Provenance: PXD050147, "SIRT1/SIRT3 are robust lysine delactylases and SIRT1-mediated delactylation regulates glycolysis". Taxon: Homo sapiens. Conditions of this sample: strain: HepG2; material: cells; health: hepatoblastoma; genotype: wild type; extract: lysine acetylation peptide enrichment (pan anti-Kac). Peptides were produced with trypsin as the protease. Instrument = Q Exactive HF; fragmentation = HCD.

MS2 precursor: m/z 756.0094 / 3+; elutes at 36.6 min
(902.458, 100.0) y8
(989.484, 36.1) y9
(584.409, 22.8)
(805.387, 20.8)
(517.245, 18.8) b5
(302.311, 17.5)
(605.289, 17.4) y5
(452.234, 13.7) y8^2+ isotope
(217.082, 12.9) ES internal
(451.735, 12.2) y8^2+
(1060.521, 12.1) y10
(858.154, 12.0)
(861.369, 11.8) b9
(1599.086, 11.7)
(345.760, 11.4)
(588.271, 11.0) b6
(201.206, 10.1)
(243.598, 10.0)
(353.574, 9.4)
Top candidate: M(+15.99)AAGK(+42.01)ASGESEEASPSLTAEER
How sure: high
Formula: C90H148N26O40S; Precursor error: -0.1 ppm; Share of listed intensity explained: 66%; Bonds covered: 7 of 21; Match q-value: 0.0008; Protein match: Lysine-specific demethylase 6A (KDM6A, O15550); Stretches of unproven order: M1-K5, S7-E9, S10-E12, P15-L17, T18-R22